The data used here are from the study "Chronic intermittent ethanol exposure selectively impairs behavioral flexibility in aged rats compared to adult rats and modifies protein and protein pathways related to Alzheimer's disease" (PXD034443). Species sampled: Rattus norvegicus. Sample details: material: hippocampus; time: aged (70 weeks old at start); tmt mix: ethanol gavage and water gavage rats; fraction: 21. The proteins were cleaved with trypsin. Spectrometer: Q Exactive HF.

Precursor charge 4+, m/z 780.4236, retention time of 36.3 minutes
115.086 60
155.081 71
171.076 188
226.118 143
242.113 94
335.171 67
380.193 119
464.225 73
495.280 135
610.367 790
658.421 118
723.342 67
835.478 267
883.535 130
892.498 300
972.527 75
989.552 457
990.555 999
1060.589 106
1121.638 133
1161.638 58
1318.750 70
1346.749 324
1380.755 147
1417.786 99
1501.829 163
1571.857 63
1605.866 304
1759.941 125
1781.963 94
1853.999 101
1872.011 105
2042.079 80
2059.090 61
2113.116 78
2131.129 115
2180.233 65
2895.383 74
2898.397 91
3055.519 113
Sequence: STAPAASHPAGK(+304.21)PQPGPTTAPGPQPAGLPR (confidence 90%)
Calculated monoisotopic mass: 3117.6644 Da | Precursor mass error: +0.3 ppm | Protein match: Protein bassoon (Bsn, O88778) | Residues the ladder does not order: S1-H8, P9-K12, P13-Q14, P15-G16, P17-T18, P23-Q24, P25-R30
Peak annotations:
610.367 → y6
835.478 → y8
892.498 → y9
989.552 → y10
495.280 → y10²⁺
1060.589 → y11
1161.638 → y12
723.342 → b8
1380.755 → b12
1605.866 → b14
1759.941 → b16
2059.090 → b19
972.527 → y10-NH3
171.076 → b2-H2O
242.113 → b3-H2O
2042.079 → b19-NH3
2113.116 → b20-NH3
155.081 → PG internal
226.118 → PQ internal
380.193 → PQPG internal
464.225 → PAASH internal
658.421 → K(+304.21)PQ internal
883.535 → PAGK(+304.21)PQ internal